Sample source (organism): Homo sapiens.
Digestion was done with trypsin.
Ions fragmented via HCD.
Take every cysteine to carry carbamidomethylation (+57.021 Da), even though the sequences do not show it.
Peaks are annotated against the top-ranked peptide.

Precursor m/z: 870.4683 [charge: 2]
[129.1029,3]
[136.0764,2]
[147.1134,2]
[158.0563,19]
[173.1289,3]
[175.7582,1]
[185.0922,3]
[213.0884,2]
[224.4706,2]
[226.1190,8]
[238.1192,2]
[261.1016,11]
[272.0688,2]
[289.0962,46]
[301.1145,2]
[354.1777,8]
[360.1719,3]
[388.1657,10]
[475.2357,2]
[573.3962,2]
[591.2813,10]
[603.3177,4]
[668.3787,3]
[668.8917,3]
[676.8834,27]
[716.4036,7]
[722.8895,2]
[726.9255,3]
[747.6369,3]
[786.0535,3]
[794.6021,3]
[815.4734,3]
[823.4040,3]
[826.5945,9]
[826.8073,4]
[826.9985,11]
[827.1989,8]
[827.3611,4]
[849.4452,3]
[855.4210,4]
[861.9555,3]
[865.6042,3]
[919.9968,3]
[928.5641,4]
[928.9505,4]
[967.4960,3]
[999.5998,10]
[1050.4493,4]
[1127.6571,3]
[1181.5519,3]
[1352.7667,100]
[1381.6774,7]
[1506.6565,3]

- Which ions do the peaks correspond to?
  {"147.11": "y1", "603.32": "y5", "716.40": "y6", "815.47": "y7", "928.56": "y8", "999.60": "y9", "1127.66": "y10", "1352.77": "y12", "676.88": "y12^2+", "158.06": "b1", "289.10": "b2", "388.17": "b3", "129.10": "y1-H2O", "668.38": "y12-NH3^2+", "272.07": "b2-NH3", "261.10": "a2", "360.17": "a3", "861.96": "precursor-NH3^2+", "226.12": "int(PQ)", "301.11": "int(NGE)", "354.18": "int(PQQ)"}

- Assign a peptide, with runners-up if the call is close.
  [+43.0058]-NMVPQQALVIRNGEK - 99%

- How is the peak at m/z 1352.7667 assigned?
  The peak at m/z 1352.7667 comes from y12, that is, the last 12 residues (PQQALVIRNGEK), charge 1+.

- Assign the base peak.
  Peak m/z 1352.7667 -> y12: the last 12 residues (PQQALVIRNGEK), charge 1+.